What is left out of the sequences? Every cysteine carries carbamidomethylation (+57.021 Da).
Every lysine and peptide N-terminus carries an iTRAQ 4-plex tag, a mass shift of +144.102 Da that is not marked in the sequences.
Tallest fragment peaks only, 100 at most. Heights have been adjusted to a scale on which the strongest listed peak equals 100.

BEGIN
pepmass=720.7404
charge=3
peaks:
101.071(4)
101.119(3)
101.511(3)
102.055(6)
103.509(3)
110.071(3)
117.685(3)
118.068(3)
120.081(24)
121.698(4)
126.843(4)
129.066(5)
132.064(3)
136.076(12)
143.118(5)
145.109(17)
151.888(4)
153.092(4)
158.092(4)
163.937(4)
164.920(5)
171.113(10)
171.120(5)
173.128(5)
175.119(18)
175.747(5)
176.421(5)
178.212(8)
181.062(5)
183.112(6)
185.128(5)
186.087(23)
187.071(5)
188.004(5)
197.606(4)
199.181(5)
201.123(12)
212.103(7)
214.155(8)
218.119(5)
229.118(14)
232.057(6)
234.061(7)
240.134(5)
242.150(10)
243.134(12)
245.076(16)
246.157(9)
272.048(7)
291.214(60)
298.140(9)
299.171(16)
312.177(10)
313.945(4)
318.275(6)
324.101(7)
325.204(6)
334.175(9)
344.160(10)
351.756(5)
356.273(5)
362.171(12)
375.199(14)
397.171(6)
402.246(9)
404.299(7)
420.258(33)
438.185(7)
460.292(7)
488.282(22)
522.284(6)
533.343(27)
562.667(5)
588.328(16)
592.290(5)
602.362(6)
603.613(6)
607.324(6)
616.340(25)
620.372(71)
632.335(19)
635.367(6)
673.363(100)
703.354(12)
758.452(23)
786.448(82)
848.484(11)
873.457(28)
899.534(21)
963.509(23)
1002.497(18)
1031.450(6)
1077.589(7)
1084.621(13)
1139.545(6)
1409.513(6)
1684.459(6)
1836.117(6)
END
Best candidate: TELQGLIGQLDEVSLEK, 99%
Mods: only the fixed ones
Molecular formula: C89[13C]6H162N22[15N]2O32
Precursor error: +3.0 ppm
Explained intensity: 61%
Backbone bonds with an ion: 14 of 16
Taxon: Mus musculus
Stretches of unproven order: G8-Q9, E12-V13
Peak labels: 101.071: imm Q; 102.055: imm E; 143.118: internal GL-CO; 145.109: intact tag; 158.092: internal QG-CO; 171.113: internal GL; 173.128: internal SL-CO; 183.112: internal SL-H2O; 186.087: internal QG; 201.123: internal SL; 214.155: internal LQ-CO; 229.118: internal LD; 242.150: internal LQ; 243.134: internal EL; 245.076: internal DE; 246.157: b1; 291.214: y1; 299.171: internal LQG; 375.199: b2; 402.246: y2-H2O; 420.258: y2; 460.292: a3; 488.282: b3; 533.343: y3; 602.362: y4-H2O; 616.340: b4; 620.372: y4; 673.363: b5; 758.452: a6; 786.448: b6; 848.484: y6; 899.534: b7; 963.509: y7; 1084.621: b9

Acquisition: The sample under study is from Mus musculus. Recorded for this sample: material: sperm; itraq mix: Cmtm4 knockout and wild type. The proteins had been digested by trypsin. Which instrument? Q Exactive.